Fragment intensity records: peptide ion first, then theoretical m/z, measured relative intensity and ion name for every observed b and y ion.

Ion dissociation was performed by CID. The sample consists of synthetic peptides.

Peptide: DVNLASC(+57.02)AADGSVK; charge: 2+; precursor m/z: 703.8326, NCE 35
215.103 3 b2
246.181 4 y2
329.146 20 b3
333.213 4 y3
390.235 12 y4
442.230 24 b4
505.262 22 y5
513.267 35 b5
539.763 2 y11++
576.299 17 y6
596.785 36 y12++
600.299 13 b6
646.319 3 y13++
647.336 12 y7
760.329 4 b7
807.367 27 y8
831.367 7 b8
894.399 100 y9
902.404 13 b9
965.436 85 y10
1017.431 11 b10
1074.452 7 b11
1078.520 11 y11
1161.484 8 b12
1192.563 6 y12
1260.552 4 b13

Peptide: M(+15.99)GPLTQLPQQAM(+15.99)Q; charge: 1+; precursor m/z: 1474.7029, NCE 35
493.208 2 y4
718.319 100 y6
757.391 5 b7
831.403 24 y7
959.461 6 y8
982.503 4 b9
1060.509 8 y9
1110.561 13 b10
1181.598 17 b11
1270.646 13 y11
1328.634 21 b12

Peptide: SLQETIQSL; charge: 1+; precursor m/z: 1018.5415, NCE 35
329.182 5 b3
347.193 2 y3
458.225 8 b4
460.277 2 y4
559.272 21 b5
561.324 6 y5
672.356 81 b6
690.367 6 y6
800.415 50 b7
818.425 15 y7
887.447 100 b8

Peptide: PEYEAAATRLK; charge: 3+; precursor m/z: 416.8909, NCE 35
227.103 100 b2
294.695 14 y5++
330.214 14 y6++
365.732 29 y7++
390.166 14 b3
495.238 14 b9++
511.785 86 y9++
517.346 43 y4
519.209 29 b4
576.306 57 y10++
588.383 57 y5
590.246 43 b5
661.283 14 b6